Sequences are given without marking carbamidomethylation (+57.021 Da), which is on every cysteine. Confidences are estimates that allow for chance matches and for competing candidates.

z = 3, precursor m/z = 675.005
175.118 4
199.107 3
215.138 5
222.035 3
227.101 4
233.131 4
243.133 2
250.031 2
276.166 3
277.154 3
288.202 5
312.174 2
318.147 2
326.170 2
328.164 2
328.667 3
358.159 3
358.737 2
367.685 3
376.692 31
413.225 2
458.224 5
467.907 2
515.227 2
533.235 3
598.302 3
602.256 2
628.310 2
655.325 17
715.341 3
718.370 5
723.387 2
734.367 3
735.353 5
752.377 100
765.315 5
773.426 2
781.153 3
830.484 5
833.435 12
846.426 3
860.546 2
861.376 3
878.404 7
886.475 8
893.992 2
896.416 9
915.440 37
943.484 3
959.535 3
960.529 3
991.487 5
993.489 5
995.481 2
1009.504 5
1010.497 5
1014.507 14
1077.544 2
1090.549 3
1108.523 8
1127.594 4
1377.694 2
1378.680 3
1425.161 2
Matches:
1. ISQM(+15.99)GLSYLVYPGANHTR - 99%
PTMs: oxidation on M4; Monoisotopic mass: 2021.9993 Da; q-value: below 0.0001; Residues whose order the peaks leave open: I1-G5, S7-Y8, A14-N15
Fragment matches:
175.118 4 y1
199.107 3 none
215.138 5 none
222.035 3 none
227.101 4 none
233.131 4 none
243.133 2 none
250.031 2 none
276.166 3 y2
277.154 3 internal YL
288.202 5 none
312.174 2 none
318.147 2 internal M(+15.99)GL
326.170 2 none
328.164 2 y6 2+
328.667 3 none
358.159 3 none
358.737 2 none
367.685 3 y7-H2O 2+
376.692 31 y7 2+
413.225 2 y3
458.224 5 y8 2+
467.907 2 none
515.227 2 b5-H2O
533.235 3 b5
598.302 3 y5
602.256 2 none
628.310 2 b6-H2O
655.325 17 y6
715.341 3 b7-H2O
718.370 5 none
723.387 2 none
734.367 3 y7-H2O
735.353 5 y7-NH3
752.377 100 y7
765.315 5 none
773.426 2 none
781.153 3 none
830.484 5 none
833.435 12 none
846.426 3 none
860.546 2 none
861.376 3 none
878.404 7 b8-H2O
886.475 8 none
893.992 2 none
896.416 9 b8
915.440 37 y8
943.484 3 none
959.535 3 none
960.529 3 none
991.487 5 b9-H2O
993.489 5 none
995.481 2 none
1009.504 5 b9
1010.497 5 none
1014.507 14 y9
1077.544 2 none
1090.549 3 b10-H2O
1108.523 8 none
1127.594 4 y10
1377.694 2 y12
1378.680 3 none
1425.161 2 none

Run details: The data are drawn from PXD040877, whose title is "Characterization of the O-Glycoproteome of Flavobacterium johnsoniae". Organism of origin: Flavobacterium johnsoniae UW101. Conditions of this sample: strain: UW101; extract: SDS-PAGE gel bands, trypsin digest. Digestion protease: trypsin. Acquisition instrument: Orbitrap Fusion Lumos.